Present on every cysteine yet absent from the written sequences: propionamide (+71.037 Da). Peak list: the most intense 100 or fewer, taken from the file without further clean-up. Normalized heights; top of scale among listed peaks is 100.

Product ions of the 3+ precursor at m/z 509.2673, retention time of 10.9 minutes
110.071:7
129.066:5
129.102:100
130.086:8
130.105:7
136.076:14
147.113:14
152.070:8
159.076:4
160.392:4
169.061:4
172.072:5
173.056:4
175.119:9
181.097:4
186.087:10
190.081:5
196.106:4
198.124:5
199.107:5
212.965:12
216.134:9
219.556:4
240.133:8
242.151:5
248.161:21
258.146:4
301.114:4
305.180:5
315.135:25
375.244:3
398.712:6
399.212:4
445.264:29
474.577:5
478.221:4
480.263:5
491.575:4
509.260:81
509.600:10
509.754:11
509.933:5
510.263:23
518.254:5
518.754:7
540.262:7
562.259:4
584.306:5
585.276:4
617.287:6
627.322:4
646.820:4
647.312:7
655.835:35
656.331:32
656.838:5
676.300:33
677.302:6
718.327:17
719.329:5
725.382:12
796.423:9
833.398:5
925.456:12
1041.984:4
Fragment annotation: 147.113 = y(1) +K, 248.161 = y(2) +T, 540.262 = y(4) +YE, 725.382 = y(6) +GK, 796.423 = y(7) +A, 398.712 = y(7)++, 925.456 = y(8) +E, 627.322 = y(11)++ +SLQ, 655.835 = y(12)++ +G, 216.134 = b(2) +SK, 129.102 = y(1)-H2O, 130.086 = y(1)-NH3, 518.254 = y(9)-H2O++, 518.754 = y(9)-NH3++, 646.820 = y(12)-H2O++, 647.312 = y(12)-NH3++, 198.124 = b(2)-H2O, 199.107 = b(2)-NH3, 584.306 = b(6)-NH3, 240.133 = internal-GSL-H2O, 258.146 = internal-GSL, 136.076 = immonium Y, 130.105 = y(1)-H2O iso1, 399.212 = y(7)++ iso1, 656.331 = y(12)++ iso1, 656.838 = y(12)++ iso2
Proposed peptides:
- SKGSLQEAGKYETK, probability 0.99
Modifications: none; Formula: C65H108N18O24; Precursor mass error: +1.1 ppm; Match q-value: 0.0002; Measured neutral mass: 1524.780 Da

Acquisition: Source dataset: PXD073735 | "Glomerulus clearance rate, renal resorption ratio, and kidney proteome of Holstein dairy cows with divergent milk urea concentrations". The sample derives from Bos taurus. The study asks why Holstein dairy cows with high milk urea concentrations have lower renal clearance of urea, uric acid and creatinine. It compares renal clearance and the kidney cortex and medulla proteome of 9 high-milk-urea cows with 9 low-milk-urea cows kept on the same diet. The sample: strain: German Holstein; material: kidney cortex and medulla; medium: total mixed ration, 15% crude protein. Proteins were subjected to digestion with trypsin. The data come from Q Exactive HF.